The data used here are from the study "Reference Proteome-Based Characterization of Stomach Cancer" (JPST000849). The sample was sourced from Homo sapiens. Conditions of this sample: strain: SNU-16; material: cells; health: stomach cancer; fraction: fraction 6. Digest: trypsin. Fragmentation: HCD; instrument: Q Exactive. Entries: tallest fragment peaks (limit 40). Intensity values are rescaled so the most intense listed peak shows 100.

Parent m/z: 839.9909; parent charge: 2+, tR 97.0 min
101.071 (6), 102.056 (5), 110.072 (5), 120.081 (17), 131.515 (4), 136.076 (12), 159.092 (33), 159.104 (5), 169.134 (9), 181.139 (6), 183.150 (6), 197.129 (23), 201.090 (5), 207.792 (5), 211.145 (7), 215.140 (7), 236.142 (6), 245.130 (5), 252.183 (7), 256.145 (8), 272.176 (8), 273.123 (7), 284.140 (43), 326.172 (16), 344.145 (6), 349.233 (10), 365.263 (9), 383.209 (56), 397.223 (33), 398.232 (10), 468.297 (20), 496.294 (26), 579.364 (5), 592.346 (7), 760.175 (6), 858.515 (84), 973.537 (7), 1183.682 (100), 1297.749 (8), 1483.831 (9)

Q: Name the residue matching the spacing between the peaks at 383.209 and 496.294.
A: The residue mass of leucine or isoleucine (L/I) is 113.084, which matches the gap of 113.085.

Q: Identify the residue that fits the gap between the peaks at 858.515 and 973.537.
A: They sit 115.022 apart, and that matches aspartate (D) (residue mass 115.027).

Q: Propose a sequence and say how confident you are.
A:
- VPWIPLDPLAPDLAR[Label:13C(6)] [99%]

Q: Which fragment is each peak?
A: immonium W 159.092, a2 169.134, y1 181.139, int(IP-CO) 183.150, b2 197.129, int(IP) 211.145, int(PW-CO) 256.145, int(PW) 284.140, int(PLD) 326.172, y3 365.263, b3 383.209, int(PWI) 397.223, a4 468.297, b4 496.294, y11(2+) 592.346, y8 858.515, y9 973.537, y11 1183.682

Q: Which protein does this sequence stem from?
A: Bifunctional peptidase and (3S)-lysyl hydroxylase JMJD7 (JMJD7, P0C870), residues 235 to 249.